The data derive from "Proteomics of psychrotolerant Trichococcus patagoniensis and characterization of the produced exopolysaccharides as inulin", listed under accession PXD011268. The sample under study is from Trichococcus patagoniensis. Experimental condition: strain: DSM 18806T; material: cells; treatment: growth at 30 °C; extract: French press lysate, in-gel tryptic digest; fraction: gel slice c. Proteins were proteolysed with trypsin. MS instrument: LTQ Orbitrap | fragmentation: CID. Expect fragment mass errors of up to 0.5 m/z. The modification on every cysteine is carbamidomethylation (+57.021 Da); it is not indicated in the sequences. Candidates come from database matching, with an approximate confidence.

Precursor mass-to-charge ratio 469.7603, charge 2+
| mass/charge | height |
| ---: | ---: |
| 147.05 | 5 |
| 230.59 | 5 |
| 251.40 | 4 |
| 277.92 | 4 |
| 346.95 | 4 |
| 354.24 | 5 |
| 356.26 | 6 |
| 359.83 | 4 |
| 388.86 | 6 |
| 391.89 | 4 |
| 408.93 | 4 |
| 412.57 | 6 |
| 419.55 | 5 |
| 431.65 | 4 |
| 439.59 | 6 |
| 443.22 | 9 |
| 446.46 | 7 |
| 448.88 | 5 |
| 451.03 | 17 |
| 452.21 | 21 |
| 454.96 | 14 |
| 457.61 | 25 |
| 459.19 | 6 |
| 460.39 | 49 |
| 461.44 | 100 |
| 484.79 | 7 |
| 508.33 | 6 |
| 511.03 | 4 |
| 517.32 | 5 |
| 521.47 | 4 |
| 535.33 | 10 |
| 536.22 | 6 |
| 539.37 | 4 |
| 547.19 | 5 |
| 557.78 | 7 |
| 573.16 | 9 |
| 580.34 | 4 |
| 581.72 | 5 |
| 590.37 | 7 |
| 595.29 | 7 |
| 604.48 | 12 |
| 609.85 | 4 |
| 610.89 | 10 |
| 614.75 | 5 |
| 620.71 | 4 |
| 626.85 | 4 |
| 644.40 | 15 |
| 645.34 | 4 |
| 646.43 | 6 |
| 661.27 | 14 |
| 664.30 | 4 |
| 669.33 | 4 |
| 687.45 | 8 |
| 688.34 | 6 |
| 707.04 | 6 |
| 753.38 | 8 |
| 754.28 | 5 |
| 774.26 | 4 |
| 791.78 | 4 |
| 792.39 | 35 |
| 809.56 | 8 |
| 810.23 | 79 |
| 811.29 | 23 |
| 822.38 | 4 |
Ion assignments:
147.05 → y1 +K
595.29 → y5
753.38 → y7 +GT
810.23 → y8 +G
590.37 → b6
661.27 → b7 +A
792.39 → b8 +M
644.40 → b7-NH3
460.39 → prec-H2O(2+)
645.34 → b7-NH3 M+1
754.28 → y7 M+1
811.29 → y8 M+1
First choice: KGGTFVAMK (99%)
Modifications: none | Chemical formula: C42H71N11O11S | Calculated monoisotopic mass: 937.5055 Da | Species: Trichococcus patagoniensis | Order not shown by the fragments: G3-T4, F5-V6